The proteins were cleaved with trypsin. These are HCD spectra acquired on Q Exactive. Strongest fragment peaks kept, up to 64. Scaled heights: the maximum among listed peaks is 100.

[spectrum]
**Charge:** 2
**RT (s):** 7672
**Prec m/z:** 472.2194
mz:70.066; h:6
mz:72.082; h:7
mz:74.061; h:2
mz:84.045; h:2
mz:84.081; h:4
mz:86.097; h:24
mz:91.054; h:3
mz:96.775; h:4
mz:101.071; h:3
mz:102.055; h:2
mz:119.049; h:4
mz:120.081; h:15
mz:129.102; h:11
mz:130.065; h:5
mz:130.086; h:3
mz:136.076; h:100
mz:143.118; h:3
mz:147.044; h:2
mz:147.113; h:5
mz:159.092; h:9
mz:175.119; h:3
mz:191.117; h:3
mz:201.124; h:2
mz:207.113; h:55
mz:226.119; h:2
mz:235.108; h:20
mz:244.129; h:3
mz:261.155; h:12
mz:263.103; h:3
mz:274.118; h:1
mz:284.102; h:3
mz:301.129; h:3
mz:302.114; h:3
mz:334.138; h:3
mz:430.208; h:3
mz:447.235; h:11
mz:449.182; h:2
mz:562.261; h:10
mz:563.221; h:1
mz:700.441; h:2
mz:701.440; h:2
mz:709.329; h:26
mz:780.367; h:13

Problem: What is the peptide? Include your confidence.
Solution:
- YAFDWNK 99%

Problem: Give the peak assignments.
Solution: 147.11 -> y1 | 261.16 -> y2 | 447.24 -> y3 | 562.26 -> y4 | 709.33 -> y5 | 780.37 -> y6 | 235.11 -> b2 | 129.10 -> y1-H2O | 130.09 -> y1-NH3 | 244.13 -> y2-NH3 | 430.21 -> y3-NH3 | 207.11 -> a2 | 263.10 -> int. FD | 274.12 -> int. DW-CO | 301.13 -> int. WN | 302.11 -> int. DW | 334.14 -> int. AFD | 449.18 -> int. FDW | 563.22 -> int. FDWN | 84.08 -> imm(K-NH3) | 120.08 -> imm(F) | 136.08 -> imm(Y) | 159.09 -> imm(W)

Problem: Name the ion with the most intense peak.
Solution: Peak m/z 136.076 -> imm(Y): the immonium ion of tyrosine.

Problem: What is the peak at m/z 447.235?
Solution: mz=447.235; ion=y3; description=the last 3 residues (WNK), charge 1+

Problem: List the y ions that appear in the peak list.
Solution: y1, y2, y3, y4, y5 and y6.

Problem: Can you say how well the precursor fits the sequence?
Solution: Theoretical m/z 472.2191; mass error +0.7 ppm.